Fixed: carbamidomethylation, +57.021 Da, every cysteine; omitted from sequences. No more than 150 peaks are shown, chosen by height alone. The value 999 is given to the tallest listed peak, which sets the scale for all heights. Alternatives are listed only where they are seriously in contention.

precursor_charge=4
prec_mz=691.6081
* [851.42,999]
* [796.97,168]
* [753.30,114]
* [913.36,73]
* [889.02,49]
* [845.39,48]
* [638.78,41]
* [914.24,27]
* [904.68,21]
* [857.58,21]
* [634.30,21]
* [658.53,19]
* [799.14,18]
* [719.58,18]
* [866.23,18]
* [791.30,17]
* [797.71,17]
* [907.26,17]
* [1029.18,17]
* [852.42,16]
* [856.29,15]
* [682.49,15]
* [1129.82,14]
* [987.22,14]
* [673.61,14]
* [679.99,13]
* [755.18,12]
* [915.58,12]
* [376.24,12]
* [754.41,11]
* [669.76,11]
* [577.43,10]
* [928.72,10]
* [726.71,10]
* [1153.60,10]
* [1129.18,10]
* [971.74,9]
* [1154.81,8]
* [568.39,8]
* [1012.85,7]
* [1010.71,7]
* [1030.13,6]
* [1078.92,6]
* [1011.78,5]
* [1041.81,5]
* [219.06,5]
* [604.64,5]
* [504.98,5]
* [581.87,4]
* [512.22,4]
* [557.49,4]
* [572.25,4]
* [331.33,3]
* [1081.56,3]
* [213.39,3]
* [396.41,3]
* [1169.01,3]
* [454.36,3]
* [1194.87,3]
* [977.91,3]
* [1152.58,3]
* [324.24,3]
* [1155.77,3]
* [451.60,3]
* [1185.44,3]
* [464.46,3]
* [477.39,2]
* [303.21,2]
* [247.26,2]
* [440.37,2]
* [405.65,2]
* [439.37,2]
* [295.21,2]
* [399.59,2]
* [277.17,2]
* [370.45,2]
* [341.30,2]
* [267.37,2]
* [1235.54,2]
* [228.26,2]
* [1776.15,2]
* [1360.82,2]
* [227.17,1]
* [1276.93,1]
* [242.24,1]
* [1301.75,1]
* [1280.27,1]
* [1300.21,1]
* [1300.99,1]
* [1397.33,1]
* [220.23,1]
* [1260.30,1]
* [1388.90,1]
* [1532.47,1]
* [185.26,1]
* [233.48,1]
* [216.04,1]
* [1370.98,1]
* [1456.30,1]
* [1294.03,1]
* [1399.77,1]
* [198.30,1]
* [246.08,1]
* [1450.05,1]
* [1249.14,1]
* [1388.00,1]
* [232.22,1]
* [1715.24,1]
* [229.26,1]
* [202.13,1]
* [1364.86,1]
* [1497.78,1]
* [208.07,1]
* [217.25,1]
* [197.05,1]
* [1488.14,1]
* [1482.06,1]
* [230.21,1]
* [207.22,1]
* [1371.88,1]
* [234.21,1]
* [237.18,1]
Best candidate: VLYMTVDEVSDEKVHNIITTLSEK
How sure: 0.99
Elemental formula: C121H199N29O42S; Mass error: -0.5 ppm; Explained intensity: 65%; Bond coverage: 6 of 23; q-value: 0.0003; Protein: Phosphoribosylformylglycinamidine synthase subunit PurS (purS, A0A8G2HZG4); Observed mass: 2762.403 Da; Order not fixed by the main ion series: T5-V9, S10-N16, I17-K24
Fragment assignments: {"753.30": "y20+++", "796.97": "y21+++", "851.42": "y22+++", "857.58": "y15++", "889.02": "y23+++", "904.68": "y8"}

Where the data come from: Taxonomy: Staphylococcus aureus subsp. aureus str. Newman. Conditions of this sample: strain: Newman; material: cells; medium: chemically defined medium without methionine; treatment: methionine addition after methionine deprivation; dose: 10 mM methionine. The protein sample was treated with trypsin for digestion. Fragments were measured at unit resolution, so match them within 0.5 m/z.